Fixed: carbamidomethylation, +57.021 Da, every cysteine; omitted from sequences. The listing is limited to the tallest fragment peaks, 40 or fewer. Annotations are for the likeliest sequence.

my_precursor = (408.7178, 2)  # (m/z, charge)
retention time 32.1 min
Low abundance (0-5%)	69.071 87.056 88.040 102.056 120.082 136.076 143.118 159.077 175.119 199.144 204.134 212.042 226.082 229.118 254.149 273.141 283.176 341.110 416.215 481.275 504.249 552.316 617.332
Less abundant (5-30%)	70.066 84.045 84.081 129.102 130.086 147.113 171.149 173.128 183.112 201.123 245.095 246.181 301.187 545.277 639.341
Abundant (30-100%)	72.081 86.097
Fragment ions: 147.11 = y1 +K, 204.13 = y2 +G, 301.19 = y3 +P, 545.28 = y5 +PM[Oxidation], 273.14 = y5++, 201.12 = b2 +IS, 129.10 = y1-H2O, 130.09 = y1-NH3, 283.18 = y3-H2O, 481.28 = y5-CH4SO, 552.32 = y6-CH4SO, 639.34 = y7-CH4SO, 183.11 = b2-H2O, 254.15 = b3-H2O, 173.13 = a2, 159.08 = int. SA, 245.10 = int. PM[Oxidation], 70.07 = imm P, 84.08 = imm K-NH3, 86.10 = imm L/I
What it could be: {"ISAPM[Oxidation]PGK": "very strong"}
Mods: oxidation on M5
Elemental formula: C35H61N9O11S
Theoretical neutral mass: 815.4211 Da
Bond coverage: 5 of 7

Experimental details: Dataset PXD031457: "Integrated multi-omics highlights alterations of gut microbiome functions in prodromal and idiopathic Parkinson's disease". Multi-omics study (metagenomics, metatranscriptomics, metabolomics and metaproteomics) of fecal microbiomes from people with Parkinson's disease, people with idiopathic REM sleep behaviour disorder (a prodrome of Parkinson's disease) and healthy controls. These runs are label-free metaproteomics of stool samples, aimed at functional differences of the gut microbiome between the groups. Recorded for this sample: organism: human gut metagenome; material: feces. Digestion: trypsin. The mass spectrometer used for acquisition was Q Exactive HF.